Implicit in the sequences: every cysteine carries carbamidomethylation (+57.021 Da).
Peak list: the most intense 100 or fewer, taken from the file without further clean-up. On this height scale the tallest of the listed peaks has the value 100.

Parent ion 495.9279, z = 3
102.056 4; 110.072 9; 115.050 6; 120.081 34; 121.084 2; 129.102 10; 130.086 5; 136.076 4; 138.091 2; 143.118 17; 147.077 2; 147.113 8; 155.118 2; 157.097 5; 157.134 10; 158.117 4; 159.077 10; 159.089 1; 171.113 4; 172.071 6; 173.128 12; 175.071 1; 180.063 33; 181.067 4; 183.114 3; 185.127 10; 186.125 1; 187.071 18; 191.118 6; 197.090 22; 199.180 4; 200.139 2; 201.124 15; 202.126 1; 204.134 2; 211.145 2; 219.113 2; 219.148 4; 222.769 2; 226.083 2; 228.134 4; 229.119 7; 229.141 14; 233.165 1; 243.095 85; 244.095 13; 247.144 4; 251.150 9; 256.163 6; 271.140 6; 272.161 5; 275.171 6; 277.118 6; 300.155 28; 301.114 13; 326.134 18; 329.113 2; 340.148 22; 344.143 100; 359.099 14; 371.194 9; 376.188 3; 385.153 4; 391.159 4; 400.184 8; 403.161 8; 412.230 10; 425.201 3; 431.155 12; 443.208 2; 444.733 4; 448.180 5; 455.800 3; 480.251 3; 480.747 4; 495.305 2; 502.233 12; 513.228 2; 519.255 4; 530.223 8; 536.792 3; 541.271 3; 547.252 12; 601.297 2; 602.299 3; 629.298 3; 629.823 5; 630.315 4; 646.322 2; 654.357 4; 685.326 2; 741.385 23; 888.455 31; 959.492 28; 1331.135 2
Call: GGIDALAFSLEHQK, very strong, 99%
Modifications: none; Calculated monoisotopic mass: 1484.7623 Da; Bond coverage: 11 of 13; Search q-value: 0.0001; Precursor neutral mass: 1484.762 Da; Order taken from the database: D4-A5
Assignments: {"102.056": "immonium E", "110.072": "immonium H", "115.050": "b2+", "120.081": "immonium F", "121.084": "immonium F 13C", "129.102": "y1-H2O+", "130.086": "y1-NH3+", "138.091": "y2++", "147.113": "y1+", "200.139": "a3+", "228.134": "b3+", "256.163": "int ALA", "271.140": "y4++", "275.171": "y2+", "300.155": "int IDA", "371.194": "y6++", "412.230": "y3+", "444.733": "y7++", "480.251": "y8++", "536.792": "y9++", "541.271": "y4+", "629.823": "y11++", "654.357": "y5+", "741.385": "y6+", "888.455": "y7+", "959.492": "y8+"}

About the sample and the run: The sample derives from Danio rerio. Enzymatic digestion was performed using trypsin. Instrument used: Q Exactive. Note that fragments of known charge are reported as if singly charged.